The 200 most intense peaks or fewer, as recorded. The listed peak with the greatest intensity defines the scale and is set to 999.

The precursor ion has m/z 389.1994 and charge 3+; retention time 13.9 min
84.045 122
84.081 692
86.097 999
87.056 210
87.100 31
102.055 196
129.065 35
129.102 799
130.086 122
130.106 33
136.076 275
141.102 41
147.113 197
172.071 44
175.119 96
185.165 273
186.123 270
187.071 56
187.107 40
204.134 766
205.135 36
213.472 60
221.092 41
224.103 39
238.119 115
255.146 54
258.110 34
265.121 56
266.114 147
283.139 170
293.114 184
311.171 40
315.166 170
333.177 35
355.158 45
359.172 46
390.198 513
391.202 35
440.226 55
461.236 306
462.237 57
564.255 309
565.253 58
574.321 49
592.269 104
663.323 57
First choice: NGKYELAGEGK
Assignment confidence: 99%
PTMs: none
Chemical formula: C50H80N14O18
Calculated monoisotopic mass: 1164.5775 Da
Precursor mass error: -1.0 ppm
Explained intensity: 74%
Backbone bonds with an ion: 6 of 10
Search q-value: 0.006
Neutral mass: 1164.576 Da
Stretches of unproven order: N1-G2, K3-E5, A7-G8
Peak identities:
immonium E-H2O	84.05
immonium K-NH3	84.08
immonium L/I	86.10
a1	87.06
immonium L/I isotope	87.10
immonium E	102.06
AG internal	129.07
y1-H2O	129.10
y1-NH3	130.09
y1-H2O isotope	130.11
immonium Y	136.08
y1	147.11
b2	172.07
y2-H2O	186.12
GE internal	187.07
y2-NH3	187.11
y2	204.13
AGE internal	258.11
b3-NH3	283.14
YE internal	293.11
y3-H2O	315.17
y3	333.18
y5	461.24
y5 isotope	462.24
y6	574.32
b5	592.27

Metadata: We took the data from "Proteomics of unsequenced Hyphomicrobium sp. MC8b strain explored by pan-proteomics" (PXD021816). The biological source of the sample is Hyphomicrobium sp. MC8b. Conditions of this sample: strain: MC8b; material: cells; medium: mineral minimal medium; time: exponential phase; genome: PRJEB40967. Protein digestion was performed with trypsin. Measured on Q Exactive HF.